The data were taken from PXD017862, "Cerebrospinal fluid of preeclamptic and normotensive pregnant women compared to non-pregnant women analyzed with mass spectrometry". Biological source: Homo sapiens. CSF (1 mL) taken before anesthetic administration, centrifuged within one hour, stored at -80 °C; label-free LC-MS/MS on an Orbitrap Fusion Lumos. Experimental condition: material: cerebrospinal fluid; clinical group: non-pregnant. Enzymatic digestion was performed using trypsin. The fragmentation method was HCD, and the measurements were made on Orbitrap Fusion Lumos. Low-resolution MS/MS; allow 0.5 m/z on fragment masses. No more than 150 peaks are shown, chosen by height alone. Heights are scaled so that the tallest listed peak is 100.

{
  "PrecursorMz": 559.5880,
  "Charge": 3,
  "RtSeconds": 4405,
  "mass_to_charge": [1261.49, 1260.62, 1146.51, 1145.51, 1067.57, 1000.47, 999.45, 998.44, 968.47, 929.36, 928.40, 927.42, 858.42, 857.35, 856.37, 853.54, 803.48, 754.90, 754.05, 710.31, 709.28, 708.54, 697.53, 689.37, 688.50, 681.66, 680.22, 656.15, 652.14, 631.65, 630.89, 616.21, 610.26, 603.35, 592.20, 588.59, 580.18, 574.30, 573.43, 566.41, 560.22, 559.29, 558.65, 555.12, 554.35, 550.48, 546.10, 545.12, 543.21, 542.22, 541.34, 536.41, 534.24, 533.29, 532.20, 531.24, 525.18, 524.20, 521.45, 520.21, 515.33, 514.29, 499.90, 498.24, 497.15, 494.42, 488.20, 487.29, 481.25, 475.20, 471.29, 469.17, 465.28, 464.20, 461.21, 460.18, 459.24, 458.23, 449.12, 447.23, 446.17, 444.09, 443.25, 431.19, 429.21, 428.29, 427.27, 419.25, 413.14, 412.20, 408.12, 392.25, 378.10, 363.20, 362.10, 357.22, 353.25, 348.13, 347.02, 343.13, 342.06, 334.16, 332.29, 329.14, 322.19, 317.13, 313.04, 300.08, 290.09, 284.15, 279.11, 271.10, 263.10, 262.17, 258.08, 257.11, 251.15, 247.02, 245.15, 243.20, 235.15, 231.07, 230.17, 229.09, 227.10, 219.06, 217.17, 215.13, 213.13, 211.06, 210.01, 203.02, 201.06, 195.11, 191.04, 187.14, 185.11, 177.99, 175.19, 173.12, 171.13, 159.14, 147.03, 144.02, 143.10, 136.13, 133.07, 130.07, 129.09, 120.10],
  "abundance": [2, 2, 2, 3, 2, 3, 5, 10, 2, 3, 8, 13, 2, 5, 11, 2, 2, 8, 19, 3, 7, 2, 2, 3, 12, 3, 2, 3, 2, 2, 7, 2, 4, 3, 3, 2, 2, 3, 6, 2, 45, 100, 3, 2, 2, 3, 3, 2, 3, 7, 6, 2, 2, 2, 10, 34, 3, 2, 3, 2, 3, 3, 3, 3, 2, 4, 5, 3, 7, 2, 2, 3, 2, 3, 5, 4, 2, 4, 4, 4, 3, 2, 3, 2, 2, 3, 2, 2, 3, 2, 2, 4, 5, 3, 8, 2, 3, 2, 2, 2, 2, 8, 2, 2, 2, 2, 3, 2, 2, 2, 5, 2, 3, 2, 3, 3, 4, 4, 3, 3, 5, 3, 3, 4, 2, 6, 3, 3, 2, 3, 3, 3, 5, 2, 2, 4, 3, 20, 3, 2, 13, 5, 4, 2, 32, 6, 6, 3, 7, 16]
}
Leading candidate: AVMDDFAAFVEKCCK
Chance of being right: 0.99
PTMs: none | Mass error: +0.8 ppm | Share of listed intensity explained: 28% | Cleavages seen: 12 of 14 | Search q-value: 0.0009 | Observed mass: 1675.742 Da
Annotated peaks: y(1) +K at 147.03 | y(3) +CC at 353.25 | y(4) +K at 481.25 | y(5) +E at 610.26 | y(6) +V at 709.28 | y(7) +F at 856.37 | y(8) +A at 927.42 | y(9) +A at 998.44 | y(9)^2 at 499.90 | y(10) +F at 1145.51 | y(10)^2 at 573.43 | y(11) +D at 1260.62 | y(11)^2 at 630.89 | y(12)^2 +D at 688.50 | y(13)^2 +M at 754.05 | b(2) +AV at 171.13 | b(9) at 968.47 | b(10) +V at 1067.57 | b(10)^2 at 534.24 | y(1)-H2O at 129.09 | y(5)-H2O at 592.20 | b(3)-H2O at 284.15 | b(10)-H2O^2 at 525.18 | a(2) at 143.10 | imm. F at 120.10 | y(6) iso1 at 710.31 | y(7) iso1 at 857.35 | y(8) iso1 at 928.40 | y(9) iso1 at 999.45 | y(10) iso1 at 1146.51